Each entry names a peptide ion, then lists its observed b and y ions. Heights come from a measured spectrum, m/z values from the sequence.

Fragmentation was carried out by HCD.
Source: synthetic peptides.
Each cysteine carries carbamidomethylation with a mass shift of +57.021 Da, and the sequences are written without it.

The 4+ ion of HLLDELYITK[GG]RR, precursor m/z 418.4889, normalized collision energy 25
(175.119, 2%) "y(1)"
(251.150, 6%) "b(2)"
(317.523, 4%) "y(6) 3+"
(337.706, 5%) "y(4) 2+"
(355.217, 2%) "y(7) 3+"
(364.234, 5%) "b(3)"
(394.248, 27%) "y(5) 2+"
(475.780, 100%) "y(6) 2+"
(479.261, 13%) "b(4)"
(532.322, 21%) "y(7) 2+"
(596.844, 3%) "y(8) 2+"
(608.304, 35%) "b(5)"
(721.388, 8%) "b(6)"

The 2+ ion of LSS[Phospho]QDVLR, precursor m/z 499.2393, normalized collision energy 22
(175.119, 37%) "y(1)"
(201.123, 81%) "b(2)"
(288.203, 44%) "y(2)"
(315.682, 1%) "y(5) 2+"
(368.122, 17%) "b(3)"
(387.271, 34%) "y(3)"
(442.697, 44%) "y(7) 2+"
(496.180, 2%) "b(4)"
(502.298, 66%) "y(4)"
(611.207, 14%) "b(5)"
(630.357, 40%) "y(5)"
(710.276, 3%) "b(6)"
(797.355, 100%) "y(6)"
(823.360, 5%) "b(7)"
(884.387, 87%) "y(7)"

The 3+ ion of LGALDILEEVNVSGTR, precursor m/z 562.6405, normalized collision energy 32
(171.113, 15%) "b(2)"
(175.119, 14%) "y(1)"
(242.150, 17%) "b(3)"
(333.188, 21%) "y(3)"
(355.234, 5%) "b(4)"
(420.220, 100%) "y(4)"
(470.261, 34%) "b(5)"
(519.289, 35%) "y(5)"
(583.345, 32%) "b(6)"
(633.331, 64%) "y(6)"
(696.429, 14%) "b(7)"
(732.400, 15%) "y(7)"
(825.472, 18%) "b(8)"
(861.442, 12%) "y(8)"
(954.514, 22%) "b(9)"
(990.485, 11%) "y(9)"
(1053.583, 7%) "b(10)"
(1103.569, 3%) "y(10)"

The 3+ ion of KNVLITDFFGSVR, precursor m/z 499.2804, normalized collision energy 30
(175.119, 5%) "y(1)"
(243.145, 1%) "b(2)"
(274.187, 2%) "y(2)"
(283.158, 12%) "y(5) 2+"
(335.218, 2%) "b(6) 2+"
(342.214, 5%) "b(3)"
(356.692, 4%) "y(6) 2+"
(361.219, 8%) "y(3)"
(392.732, 1%) "b(7) 2+"
(418.241, 100%) "y(4)"
(455.298, 18%) "b(4)"
(565.309, 64%) "y(5)"
(568.382, 24%) "b(5)"
(669.429, 4%) "b(6)"
(712.378, 16%) "y(6)"
(784.456, 40%) "b(7)"
(827.405, 12%) "y(7)"
(928.452, 5%) "y(8)"
(931.525, 19%) "b(8)"

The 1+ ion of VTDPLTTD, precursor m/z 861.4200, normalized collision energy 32
(201.123, 13%) "b(2)"
(235.092, 15%) "y(2)"
(316.150, 32%) "b(3)"
(336.140, 29%) "y(3)"
(413.203, 54%) "b(4)"
(526.287, 38%) "b(5)"
(546.277, 100%) "y(5)"
(627.335, 26%) "b(6)"
(661.304, 8%) "y(6)"
(728.383, 15%) "b(7)"

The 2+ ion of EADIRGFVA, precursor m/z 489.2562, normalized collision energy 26
(189.123, 59%) "y(2)"
(201.087, 17%) "b(2)"
(316.114, 7%) "b(3)"
(395.198, 14%) "b(7) 2+"
(444.732, 7%) "b(8) 2+"
(549.314, 24%) "y(5)"
(585.299, 7%) "b(5)"
(642.321, 7%) "b(6)"
(662.398, 24%) "y(6)"
(777.425, 100%) "y(7)"
(789.389, 100%) "b(7)"
(848.462, 17%) "y(8)"
(888.457, 34%) "b(8)"

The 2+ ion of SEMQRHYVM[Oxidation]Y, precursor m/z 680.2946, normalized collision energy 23
(329.117, 33%) "y(2)"
(466.706, 11%) "b(7) 2+"
(516.240, 33%) "b(8) 2+"
(572.257, 22%) "y(8) 2+"
(589.758, 100%) "b(9) 2+"
(769.341, 11%) "b(6)"
(932.404, 22%) "b(7)"
(1031.473, 33%) "b(8)"

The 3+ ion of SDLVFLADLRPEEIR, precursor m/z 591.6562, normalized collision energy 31
(175.119, 4%) "y(1)"
(203.066, 9%) "b(2)"
(288.203, 17%) "y(2)"
(316.150, 24%) "b(3)"
(400.225, 1%) "y(6) 2+"
(415.219, 4%) "b(4)"
(417.246, 2%) "y(3)"
(456.767, 35%) "y(7) 2+"
(514.280, 3%) "y(8) 2+"
(549.799, 10%) "y(9) 2+"
(606.341, 19%) "y(10) 2+"
(643.341, 6%) "y(5)"
(679.875, 100%) "y(11) 2+"
(729.409, 42%) "y(12) 2+"
(785.951, 14%) "y(13) 2+"
(843.465, 1%) "y(14) 2+"

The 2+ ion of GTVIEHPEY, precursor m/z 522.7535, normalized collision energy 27
(159.076, 20%) "b(2)"
(182.081, 10%) "y(1)"
(258.145, 9%) "b(3)"
(311.124, 2%) "y(2)"
(371.229, 3%) "b(4)"
(394.185, 2%) "y(6) 2+"
(408.177, 44%) "y(3)"
(443.719, 12%) "y(7) 2+"
(545.235, 15%) "y(4)"
(637.330, 3%) "b(6)"
(674.278, 48%) "y(5)"
(787.362, 100%) "y(6)"
(863.426, 5%) "b(8)"
(886.430, 49%) "y(7)"